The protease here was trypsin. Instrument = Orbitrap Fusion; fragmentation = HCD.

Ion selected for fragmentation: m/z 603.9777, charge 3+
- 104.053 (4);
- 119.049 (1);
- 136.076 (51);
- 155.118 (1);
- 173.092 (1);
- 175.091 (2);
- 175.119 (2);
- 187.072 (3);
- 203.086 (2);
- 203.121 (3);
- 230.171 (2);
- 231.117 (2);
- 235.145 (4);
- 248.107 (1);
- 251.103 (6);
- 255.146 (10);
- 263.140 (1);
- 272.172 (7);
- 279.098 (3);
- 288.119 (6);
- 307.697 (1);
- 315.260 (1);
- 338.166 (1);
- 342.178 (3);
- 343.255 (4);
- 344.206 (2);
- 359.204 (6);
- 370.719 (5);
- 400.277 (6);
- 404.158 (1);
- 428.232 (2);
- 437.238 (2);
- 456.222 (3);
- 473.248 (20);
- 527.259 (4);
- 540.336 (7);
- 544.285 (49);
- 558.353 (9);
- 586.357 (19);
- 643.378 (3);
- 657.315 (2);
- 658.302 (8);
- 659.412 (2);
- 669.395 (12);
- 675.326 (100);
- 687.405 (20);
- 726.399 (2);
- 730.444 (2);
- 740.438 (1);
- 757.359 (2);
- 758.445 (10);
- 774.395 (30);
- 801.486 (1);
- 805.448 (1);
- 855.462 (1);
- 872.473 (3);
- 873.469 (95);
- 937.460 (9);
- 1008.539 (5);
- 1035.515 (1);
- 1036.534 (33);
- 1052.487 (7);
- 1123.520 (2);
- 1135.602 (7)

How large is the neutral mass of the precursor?
1808.911 Da, i.e. (m/z − 1.00728) × 3.

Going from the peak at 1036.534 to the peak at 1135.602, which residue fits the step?
Gap of 99.068 observed, consistent with residue mass 99.068 for valine (V).

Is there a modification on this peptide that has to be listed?
Yep: a TMT 6/10/11-plex tag on the N-terminus.

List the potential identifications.
(+229.16)-LGWTADYVMANSPR - secure

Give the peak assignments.
y6	675.326
b6	873.469
imm. Y	136.076
y5	544.285
b7	1036.534
y7	774.395
y4	473.248
b4	687.405
b3	586.357
b4-H2O	669.395
y2-NH3	255.146
b5	758.445
y8	937.460
y6-NH3	658.302
y9	1052.487
b8	1135.602
y2	272.172
y3	359.204
b2	400.277
int DY-CO	251.103
int TAD	288.119
a7	1008.539
b1	343.255
y5-NH3	527.259
int YV-CO	235.145
imm. M	104.053
y4-NH3	456.222
int VM-CO	203.121
int DY	279.098
y3-NH3	342.178
int AD	187.072
y1	175.119
int MA-CO	175.091
tag ion	230.171
a5	730.444
y10	1123.520
y6-H2O	657.315
int MA	203.086
a4	659.412
int VM	231.117
b5-H2O	740.438
a1	315.260
y6^2	338.166
int YV	263.140
int TA	173.092
b6-H2O	855.462